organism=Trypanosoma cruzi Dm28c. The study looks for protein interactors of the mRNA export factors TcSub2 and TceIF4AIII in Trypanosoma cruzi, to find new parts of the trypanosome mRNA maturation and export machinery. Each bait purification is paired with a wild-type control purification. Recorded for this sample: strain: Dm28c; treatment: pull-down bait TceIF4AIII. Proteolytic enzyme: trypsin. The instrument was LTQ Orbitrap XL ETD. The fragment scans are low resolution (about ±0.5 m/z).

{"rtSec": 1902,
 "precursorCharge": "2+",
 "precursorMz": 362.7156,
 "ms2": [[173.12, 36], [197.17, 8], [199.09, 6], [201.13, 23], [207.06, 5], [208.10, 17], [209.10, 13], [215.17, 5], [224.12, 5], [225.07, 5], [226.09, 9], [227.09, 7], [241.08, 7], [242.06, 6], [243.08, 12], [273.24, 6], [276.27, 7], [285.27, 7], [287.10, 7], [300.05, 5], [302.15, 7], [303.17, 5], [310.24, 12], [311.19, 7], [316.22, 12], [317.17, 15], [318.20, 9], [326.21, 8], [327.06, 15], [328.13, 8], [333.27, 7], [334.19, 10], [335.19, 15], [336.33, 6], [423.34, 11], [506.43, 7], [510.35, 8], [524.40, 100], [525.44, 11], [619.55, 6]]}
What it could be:
1. SLTPPPL [80%]
Measured neutral mass: 723.417 Da
Fragment ions:
a2 173.12
b2 201.13
b3 302.15
y3 326.21
y4 423.34
y5 524.40
y5 M+1 525.44